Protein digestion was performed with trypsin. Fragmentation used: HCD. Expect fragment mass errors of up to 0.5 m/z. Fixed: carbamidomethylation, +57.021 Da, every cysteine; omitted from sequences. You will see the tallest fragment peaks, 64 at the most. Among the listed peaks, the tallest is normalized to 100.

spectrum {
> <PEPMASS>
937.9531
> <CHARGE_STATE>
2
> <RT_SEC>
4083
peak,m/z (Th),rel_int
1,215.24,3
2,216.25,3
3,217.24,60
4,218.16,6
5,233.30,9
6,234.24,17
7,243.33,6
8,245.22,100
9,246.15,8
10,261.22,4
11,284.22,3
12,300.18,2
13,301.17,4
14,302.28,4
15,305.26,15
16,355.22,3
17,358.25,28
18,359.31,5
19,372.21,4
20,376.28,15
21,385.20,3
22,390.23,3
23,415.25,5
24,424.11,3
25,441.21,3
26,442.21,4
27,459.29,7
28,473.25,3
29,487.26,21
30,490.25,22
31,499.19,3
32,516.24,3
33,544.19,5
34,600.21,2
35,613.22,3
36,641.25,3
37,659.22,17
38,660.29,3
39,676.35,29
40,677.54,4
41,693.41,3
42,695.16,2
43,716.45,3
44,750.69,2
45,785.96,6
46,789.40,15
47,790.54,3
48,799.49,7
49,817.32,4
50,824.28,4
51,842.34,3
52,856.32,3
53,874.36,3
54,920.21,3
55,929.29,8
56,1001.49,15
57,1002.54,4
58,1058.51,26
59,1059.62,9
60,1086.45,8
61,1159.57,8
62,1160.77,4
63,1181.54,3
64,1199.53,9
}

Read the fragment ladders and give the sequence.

The neutral mass calculated from the precursor m/z 937.9531 and charge 2+ is 1873.892 Da.

y ions read from the C-terminal end; the starting point is water plus a proton (19.018):
y2 234.24: +215.22 = possibly K/Q + S, or N + T
y3 305.26: +71.02 = A
y4 376.28: +71.02 = A
y5 490.25: +113.97 = N
y6 676.35: +186.10 = W
y7 789.40: +113.05 = L/I
y9 1001.49: +212.09 = possibly D + P, or L/I + V
y10 1058.51: +57.02 = G
y11 1159.57: +101.06 = T
Subtract the last y ion from the whole peptide (MH+): 715.33 = a stretch that the mass alone does not identify

The b series is read from the N-terminus and starts from a proton (1.007):
b2 245.22: +244.21 = possibly D + E, or F + P, or L/I + M, or M(+15.99) + P
b3 358.25: +113.03 = L/I
b4 487.26: +129.01 = E
b5 544.19: +56.93 = G
b6 659.22: +115.03 = D
b7 716.45: +57.23 = G
b8 817.32: +100.87 = T
b9 874.36: +57.04 = G
b11 1086.45: +212.09 = possibly D + P, or L/I + V
b12 1199.53: +113.08 = L/I

From these steps alone: [244.21 Da]LEGDGTG[212.09 Da]LWNAA[215.22 Da]. Leu and Ile weigh the same, so both are written L.

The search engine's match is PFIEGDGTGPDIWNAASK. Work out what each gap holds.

244.21: PF, 244.121 by calculation
212.09: PD, 212.080 by calculation
215.22: SK, 215.127 by calculation
Peptide mass: 1873.885 Da (calculated).

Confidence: 99%
Assigned peaks: 217.24 a2, 234.24 y2, 245.22 b2, 305.26 y3, 358.25 b3, 359.31 b3 isotope, 376.28 y4, 459.29 a4, 473.25 y5-NH3, 487.26 b4, 490.25 y5, 516.24 a5, 544.19 b5, 641.25 b6-H2O, 659.22 b6, 660.29 b6 isotope, 676.35 y6, 677.54 y6 isotope, 716.45 b7, 789.40 y7, 790.54 y7 isotope, 799.49 b8-H2O, 817.32 b8, 856.32 b9-H2O, 874.36 b9, 1001.49 y9, 1002.54 y9 isotope, 1058.51 y10, 1059.62 y10 isotope, 1086.45 b11, 1159.57 y11, 1160.77 y11 isotope, 1181.54 b12-H2O, 1199.53 b12